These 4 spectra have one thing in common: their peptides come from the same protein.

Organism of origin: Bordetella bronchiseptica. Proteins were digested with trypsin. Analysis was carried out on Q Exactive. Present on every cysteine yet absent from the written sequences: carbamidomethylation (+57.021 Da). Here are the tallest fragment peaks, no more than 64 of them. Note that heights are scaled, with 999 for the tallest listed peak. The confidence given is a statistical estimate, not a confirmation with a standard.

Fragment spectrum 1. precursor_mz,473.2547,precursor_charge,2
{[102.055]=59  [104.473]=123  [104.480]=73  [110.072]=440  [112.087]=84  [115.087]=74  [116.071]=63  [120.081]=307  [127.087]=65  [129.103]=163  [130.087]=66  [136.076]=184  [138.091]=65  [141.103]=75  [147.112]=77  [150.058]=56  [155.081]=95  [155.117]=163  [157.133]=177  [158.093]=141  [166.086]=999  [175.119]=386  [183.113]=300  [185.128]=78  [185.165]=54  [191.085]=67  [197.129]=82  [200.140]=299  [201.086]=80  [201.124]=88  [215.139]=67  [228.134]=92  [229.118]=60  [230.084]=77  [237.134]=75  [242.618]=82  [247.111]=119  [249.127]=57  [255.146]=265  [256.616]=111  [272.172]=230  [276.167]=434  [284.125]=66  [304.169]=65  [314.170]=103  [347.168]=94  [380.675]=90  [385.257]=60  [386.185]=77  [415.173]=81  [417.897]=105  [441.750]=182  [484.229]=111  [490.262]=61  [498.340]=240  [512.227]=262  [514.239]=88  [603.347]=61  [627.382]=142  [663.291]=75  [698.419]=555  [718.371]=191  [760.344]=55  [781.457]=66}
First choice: NLDIVDTR (99%)
What each peak is:
{[102.055]=59(unknown)  [104.473]=123(unknown)  [104.480]=73(unknown)  [110.072]=440(unknown)  [112.087]=84(immonium R-NH3)  [115.087]=74(unknown)  [116.071]=63(unknown)  [120.081]=307(unknown)  [127.087]=65(unknown)  [129.103]=163(unknown)  [130.087]=66(unknown)  [136.076]=184(unknown)  [138.091]=65(unknown)  [141.103]=75(unknown)  [147.112]=77(unknown)  [150.058]=56(unknown)  [155.081]=95(unknown)  [155.117]=163(unknown)  [157.133]=177(unknown)  [158.093]=141(y1-NH3)  [166.086]=999(unknown)  [175.119]=386(y1)  [183.113]=300(unknown)  [185.128]=78(unknown)  [185.165]=54(unknown)  [191.085]=67(unknown)  [197.129]=82(unknown)  [200.140]=299(a2)  [201.086]=80(unknown)  [201.124]=88(unknown)  [215.139]=67(unknown)  [228.134]=92(b2)  [229.118]=60(unknown)  [230.084]=77(unknown)  [237.134]=75(unknown)  [242.618]=82(unknown)  [247.111]=119(unknown)  [249.127]=57(unknown)  [255.146]=265(unknown)  [256.616]=111(unknown)  [272.172]=230(unknown)  [276.167]=434(y2)  [284.125]=66(unknown)  [304.169]=65(unknown)  [314.170]=103(unknown)  [347.168]=94(unknown)  [380.675]=90(unknown)  [385.257]=60(unknown)  [386.185]=77(unknown)  [415.173]=81(unknown)  [417.897]=105(unknown)  [441.750]=182(unknown)  [484.229]=111(unknown)  [490.262]=61(y4)  [498.340]=240(unknown)  [512.227]=262(unknown)  [514.239]=88(unknown)  [603.347]=61(y5)  [627.382]=142(unknown)  [663.291]=75(unknown)  [698.419]=555(unknown)  [718.371]=191(y6)  [760.344]=55(unknown)  [781.457]=66(unknown)}
Looks chimeric with: VM(ox)AELLPR, 2+, precursor 472.77. Ions: 247.111 b2, 272.172 y2, 385.257 y3, 498.340 y4, 627.382 y5, 698.419 y6

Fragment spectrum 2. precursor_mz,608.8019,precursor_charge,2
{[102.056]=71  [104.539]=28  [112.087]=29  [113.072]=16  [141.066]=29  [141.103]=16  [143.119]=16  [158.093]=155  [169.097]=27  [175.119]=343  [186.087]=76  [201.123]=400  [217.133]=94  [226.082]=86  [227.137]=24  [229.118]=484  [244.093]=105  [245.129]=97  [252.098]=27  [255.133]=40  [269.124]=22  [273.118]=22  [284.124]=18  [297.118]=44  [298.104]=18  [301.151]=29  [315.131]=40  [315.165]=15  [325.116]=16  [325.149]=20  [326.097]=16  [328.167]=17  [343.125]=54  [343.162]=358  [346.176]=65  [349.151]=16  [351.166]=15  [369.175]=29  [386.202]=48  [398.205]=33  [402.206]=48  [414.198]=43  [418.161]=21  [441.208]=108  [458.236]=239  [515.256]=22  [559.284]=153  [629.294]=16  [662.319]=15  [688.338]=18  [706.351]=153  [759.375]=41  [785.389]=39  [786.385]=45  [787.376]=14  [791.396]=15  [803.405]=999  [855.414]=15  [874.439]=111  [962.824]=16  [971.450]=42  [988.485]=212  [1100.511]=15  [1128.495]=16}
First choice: VENAPFTPADR (99%)
What each peak is:
{[102.056]=71(immonium E)  [104.539]=28(unknown)  [112.087]=29(immonium R-NH3)  [113.072]=16(unknown)  [141.066]=29(unknown)  [141.103]=16(internal AP-CO)  [143.119]=16(unknown)  [158.093]=155(y1-NH3)  [169.097]=27(internal AP)  [175.119]=343(y1)  [186.087]=76(internal NA)  [201.123]=400(a2)  [217.133]=94(internal PF-CO)  [226.082]=86(internal EN-H2O)  [227.137]=24(unknown)  [229.118]=484(b2)  [244.093]=105(internal EN)  [245.129]=97(internal PF)  [252.098]=27(unknown)  [255.133]=40(unknown)  [269.124]=22(unknown)  [273.118]=22(y2-NH3)  [284.124]=18(internal PAD)  [297.118]=44(internal ENA-H2O)  [298.104]=18(unknown)  [301.151]=29(unknown)  [315.131]=40(internal ENA)  [315.165]=15(a3)  [325.116]=16(unknown)  [325.149]=20(b3-H2O)  [326.097]=16(unknown)  [328.167]=17(internal PFT-H2O)  [343.125]=54(unknown)  [343.162]=358(b3)  [346.176]=65(internal PFT)  [349.151]=16(unknown)  [351.166]=15(unknown)  [369.175]=29(unknown)  [386.202]=48(a4)  [398.205]=33(unknown)  [402.206]=48(y7²⁺)  [414.198]=43(b4)  [418.161]=21(unknown)  [441.208]=108(y4-NH3)  [458.236]=239(y4)  [515.256]=22(unknown)  [559.284]=153(y5)  [629.294]=16(internal PFTPAD)  [662.319]=15(unknown)  [688.338]=18(y6-H2O)  [706.351]=153(y6)  [759.375]=41(unknown)  [785.389]=39(y7-H2O)  [786.385]=45(y7-NH3)  [787.376]=14(unknown)  [791.396]=15(unknown)  [803.405]=999(y7)  [855.414]=15(unknown)  [874.439]=111(y8)  [962.824]=16(unknown)  [971.450]=42(y9-NH3)  [988.485]=212(y9)  [1100.511]=15(y10-NH3)  [1128.495]=16(unknown)}

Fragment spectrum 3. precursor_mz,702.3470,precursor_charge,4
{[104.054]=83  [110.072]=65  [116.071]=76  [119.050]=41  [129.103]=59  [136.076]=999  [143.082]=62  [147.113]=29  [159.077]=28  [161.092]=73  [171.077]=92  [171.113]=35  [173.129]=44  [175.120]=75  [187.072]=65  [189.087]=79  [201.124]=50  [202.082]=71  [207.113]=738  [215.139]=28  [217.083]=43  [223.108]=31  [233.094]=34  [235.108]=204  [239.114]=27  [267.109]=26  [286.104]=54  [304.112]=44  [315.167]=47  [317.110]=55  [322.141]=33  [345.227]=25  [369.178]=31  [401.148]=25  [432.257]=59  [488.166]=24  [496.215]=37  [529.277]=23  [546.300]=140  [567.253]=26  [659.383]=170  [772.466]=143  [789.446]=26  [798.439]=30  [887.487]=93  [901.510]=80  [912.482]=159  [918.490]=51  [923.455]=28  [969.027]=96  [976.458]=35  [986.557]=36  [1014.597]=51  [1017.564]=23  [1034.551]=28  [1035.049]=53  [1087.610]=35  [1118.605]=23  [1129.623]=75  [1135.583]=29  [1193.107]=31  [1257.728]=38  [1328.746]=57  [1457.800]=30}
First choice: AYSTDSNMLGATHEAKDLELLNSGIR (99%)
What each peak is:
{[104.054]=83(immonium M)  [110.072]=65(immonium H)  [116.071]=76(unknown)  [119.050]=41(unknown)  [129.103]=59(unknown)  [136.076]=999(immonium Y)  [143.082]=62(unknown)  [147.113]=29(unknown)  [159.077]=28(unknown)  [161.092]=73(internal ST-CO)  [171.077]=92(internal ST-H2O)  [171.113]=35(internal LG)  [173.129]=44(unknown)  [175.120]=75(y1)  [187.072]=65(unknown)  [189.087]=79(internal ST)  [201.124]=50(unknown)  [202.082]=71(internal SN)  [207.113]=738(a2)  [215.139]=28(unknown)  [217.083]=43(internal TD)  [223.108]=31(unknown)  [233.094]=34(unknown)  [235.108]=204(b2)  [239.114]=27(internal TH)  [267.109]=26(internal HE)  [286.104]=54(internal STD-H2O)  [304.112]=44(internal STD)  [315.167]=47(internal AKD)  [317.110]=55(internal DSN)  [322.141]=33(b3)  [345.227]=25(y3)  [369.178]=31(unknown)  [401.148]=25(unknown)  [432.257]=59(y4)  [488.166]=24(unknown)  [496.215]=37(unknown)  [529.277]=23(y5-NH3)  [546.300]=140(y5)  [567.253]=26(unknown)  [659.383]=170(y6)  [772.466]=143(y7)  [789.446]=26(unknown)  [798.439]=30(unknown)  [887.487]=93(unknown)  [901.510]=80(y8)  [912.482]=159(y17²⁺)  [918.490]=51(unknown)  [923.455]=28(unknown)  [969.027]=96(y18²⁺)  [976.458]=35(unknown)  [986.557]=36(unknown)  [1014.597]=51(y9)  [1017.564]=23(unknown)  [1034.551]=28(y19²⁺)  [1035.049]=53(y19²⁺ iso1)  [1087.610]=35(unknown)  [1118.605]=23(unknown)  [1129.623]=75(y10)  [1135.583]=29(unknown)  [1193.107]=31(unknown)  [1257.728]=38(y11)  [1328.746]=57(y12)  [1457.800]=30(y13)}

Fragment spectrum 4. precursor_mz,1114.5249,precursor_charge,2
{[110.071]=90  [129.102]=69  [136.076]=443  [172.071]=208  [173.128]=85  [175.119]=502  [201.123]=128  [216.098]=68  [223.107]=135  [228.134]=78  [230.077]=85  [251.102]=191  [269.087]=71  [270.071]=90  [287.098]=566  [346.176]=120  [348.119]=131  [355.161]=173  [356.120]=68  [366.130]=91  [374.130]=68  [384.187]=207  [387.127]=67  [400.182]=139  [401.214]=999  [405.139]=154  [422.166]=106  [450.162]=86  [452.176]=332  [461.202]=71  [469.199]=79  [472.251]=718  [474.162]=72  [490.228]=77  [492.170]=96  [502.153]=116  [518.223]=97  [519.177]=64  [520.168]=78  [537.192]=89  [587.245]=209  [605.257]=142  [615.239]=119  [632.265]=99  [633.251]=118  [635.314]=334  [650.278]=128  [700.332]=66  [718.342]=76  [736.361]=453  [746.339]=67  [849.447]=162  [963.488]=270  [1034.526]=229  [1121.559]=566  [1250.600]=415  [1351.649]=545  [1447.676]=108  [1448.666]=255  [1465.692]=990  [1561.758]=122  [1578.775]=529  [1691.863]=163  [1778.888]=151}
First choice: GNDYSLLNTESANLTYAPER (99%)
What each peak is:
{[110.071]=90(unknown)  [129.102]=69(unknown)  [136.076]=443(immonium Y)  [172.071]=208(b2)  [173.128]=85(internal SL-CO)  [175.119]=502(y1)  [201.123]=128(internal SL)  [216.098]=68(internal NT)  [223.107]=135(internal YS-CO)  [228.134]=78(internal LN)  [230.077]=85(internal ND)  [251.102]=191(internal YS)  [269.087]=71(b3-H2O)  [270.071]=90(b3-NH3)  [287.098]=566(b3)  [346.176]=120(unknown)  [348.119]=131(internal DYS-H2O)  [355.161]=173(unknown)  [356.120]=68(unknown)  [366.130]=91(internal DYS)  [374.130]=68(unknown)  [384.187]=207(y3-NH3)  [387.127]=67(unknown)  [400.182]=139(unknown)  [401.214]=999(y3)  [405.139]=154(unknown)  [422.166]=106(a4)  [450.162]=86(b4)  [452.176]=332(unknown)  [461.202]=71(internal YAPE)  [469.199]=79(unknown)  [472.251]=718(y4)  [474.162]=72(unknown)  [490.228]=77(unknown)  [492.170]=96(unknown)  [502.153]=116(unknown)  [518.223]=97(unknown)  [519.177]=64(unknown)  [520.168]=78(b5-NH3)  [537.192]=89(b5)  [587.245]=209(unknown)  [605.257]=142(unknown)  [615.239]=119(unknown)  [632.265]=99(b6-H2O)  [633.251]=118(b6-NH3)  [635.314]=334(y5)  [650.278]=128(b6)  [700.332]=66(unknown)  [718.342]=76(unknown)  [736.361]=453(y6)  [746.339]=67(b7-NH3)  [849.447]=162(y7)  [963.488]=270(y8)  [1034.526]=229(y9)  [1121.559]=566(y10)  [1250.600]=415(y11)  [1351.649]=545(y12)  [1447.676]=108(y13-H2O)  [1448.666]=255(y13-NH3)  [1465.692]=990(y13)  [1561.758]=122(y14-NH3)  [1578.775]=529(y14)  [1691.863]=163(y15)  [1778.888]=151(y16)}

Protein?
Argininosuccinate synthase (argG, Q7WKW7).

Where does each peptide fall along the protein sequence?
AYSTDSNMLGATHEAKDLELLNSGIR (190-215), GNDYSLLNTESANLTYAPER (367-386), VENAPFTPADR (392-402), NLDIVDTR (410-417).

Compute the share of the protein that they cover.
65 of 445 amino acid residues (15%).